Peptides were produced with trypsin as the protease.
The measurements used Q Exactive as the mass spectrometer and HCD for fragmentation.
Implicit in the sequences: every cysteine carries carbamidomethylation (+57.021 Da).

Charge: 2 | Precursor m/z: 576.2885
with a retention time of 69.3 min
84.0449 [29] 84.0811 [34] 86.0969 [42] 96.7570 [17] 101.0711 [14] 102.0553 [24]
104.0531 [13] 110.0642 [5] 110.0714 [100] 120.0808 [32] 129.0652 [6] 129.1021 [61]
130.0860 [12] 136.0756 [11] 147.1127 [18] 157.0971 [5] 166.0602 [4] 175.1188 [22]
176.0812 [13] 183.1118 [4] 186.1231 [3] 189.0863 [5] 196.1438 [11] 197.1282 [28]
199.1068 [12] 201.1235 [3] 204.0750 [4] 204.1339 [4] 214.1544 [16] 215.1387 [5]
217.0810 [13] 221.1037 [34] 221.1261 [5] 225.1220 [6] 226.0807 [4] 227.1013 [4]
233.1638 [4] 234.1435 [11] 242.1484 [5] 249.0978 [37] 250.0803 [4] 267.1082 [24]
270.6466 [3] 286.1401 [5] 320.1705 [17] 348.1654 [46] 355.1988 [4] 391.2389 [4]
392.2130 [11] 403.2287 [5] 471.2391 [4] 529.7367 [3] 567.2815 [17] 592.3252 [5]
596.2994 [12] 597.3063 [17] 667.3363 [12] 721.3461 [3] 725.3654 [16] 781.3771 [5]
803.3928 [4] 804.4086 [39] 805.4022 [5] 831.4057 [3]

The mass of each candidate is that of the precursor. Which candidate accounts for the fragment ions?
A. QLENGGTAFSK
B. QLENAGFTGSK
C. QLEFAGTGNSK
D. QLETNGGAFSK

QLENAGFTGSK, choice B. Matches among the b and y ions: 5 for A, 7 for B, 4 for C and 4 for D.

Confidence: very high, 99%
Marked peaks: 84.0449: imm E-H2O; 84.0811: imm K-NH3; 86.0969: imm L/I; 101.0711: a1; 102.0553: imm E; 120.0808: imm F; 129.1021: y1-H2O; 130.0860: y1-NH3; 147.1127: y1; 214.1544: a2; 225.1220: b2-NH3; 234.1435: y2; 242.1484: b2; 392.2130: y4; 567.2815: precursor-H2O 2+; 596.2994: y6; 667.3363: y7; 781.3771: y8